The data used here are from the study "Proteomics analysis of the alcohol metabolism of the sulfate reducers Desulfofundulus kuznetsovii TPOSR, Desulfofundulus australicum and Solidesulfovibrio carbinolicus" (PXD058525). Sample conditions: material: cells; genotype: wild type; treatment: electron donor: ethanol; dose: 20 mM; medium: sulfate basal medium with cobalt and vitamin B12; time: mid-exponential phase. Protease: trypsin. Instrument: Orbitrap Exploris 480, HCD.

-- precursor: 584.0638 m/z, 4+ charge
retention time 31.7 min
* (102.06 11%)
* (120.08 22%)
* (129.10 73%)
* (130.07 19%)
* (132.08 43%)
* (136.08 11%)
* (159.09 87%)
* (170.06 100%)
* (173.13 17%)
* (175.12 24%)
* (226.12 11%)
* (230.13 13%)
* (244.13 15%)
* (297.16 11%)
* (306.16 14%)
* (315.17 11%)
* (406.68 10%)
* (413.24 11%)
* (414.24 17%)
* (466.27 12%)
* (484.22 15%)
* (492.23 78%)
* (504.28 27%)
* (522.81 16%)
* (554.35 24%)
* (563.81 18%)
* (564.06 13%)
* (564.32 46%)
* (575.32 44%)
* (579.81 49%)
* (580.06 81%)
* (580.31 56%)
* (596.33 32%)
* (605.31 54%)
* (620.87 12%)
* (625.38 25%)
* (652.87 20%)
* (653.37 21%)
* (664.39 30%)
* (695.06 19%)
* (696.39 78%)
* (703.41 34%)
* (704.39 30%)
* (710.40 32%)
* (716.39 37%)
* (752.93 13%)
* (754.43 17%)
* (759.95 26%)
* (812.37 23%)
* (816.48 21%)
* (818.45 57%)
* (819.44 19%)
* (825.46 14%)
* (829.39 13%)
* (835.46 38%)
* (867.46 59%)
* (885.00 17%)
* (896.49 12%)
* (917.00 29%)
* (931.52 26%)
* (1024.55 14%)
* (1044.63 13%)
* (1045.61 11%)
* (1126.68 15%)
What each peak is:
y1 175.12
y4 504.28
y5 575.32
y6 703.41
y7 818.45
y8 931.52
y8++ 466.27
y9 1044.63
y9++ 522.81
y10++ 596.33
y11++ 652.87
y12++ 696.39
y13++ 752.93
y16++ 867.46
y17++ 917.00
y20+++ 716.39
b8 829.39
y4-NH3++ 244.13
y11-CH4SO++ 620.87
y12-CH4SO++ 664.39
y16-CH4SO++ 835.46
y17-CH4SO++ 885.00
b4-NH3 484.22
b8-NH3 812.37
b8-NH3++ 406.68
a2 230.13
prec-NH3++++ 579.81
int(ADK) 315.17
int(ADKV) 414.24
immonium E 102.06
immonium W 159.09
prec-NH3++++ isotope 580.06
prec-NH3++++ 2nd isotope 580.31
y11++ isotope 653.37
Sequence: WADKVGGDISIM[+15.9949]LLDKASLER
Confidence: 99%
Modified residues: oxidation on M12 | Chemical formula: C102H169N27O33S | Mass error: +7.0 ppm | Intensity explained: 56% | Backbone bonds with an ion: 14 of 20 | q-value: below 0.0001 | Protein: Adenylyl-sulfate reductase subunit alpha (aprA, A0A4P6HRV0)
Likely co-fragmented peptide: RAIAAAAEAAQGKPLVLVLGEMR/4 at m/z 584.59, with y2 306.16, y4 492.23, b6 554.35, y5 605.31, b7 625.38, y6 704.39, b8 754.43, y10 1126.68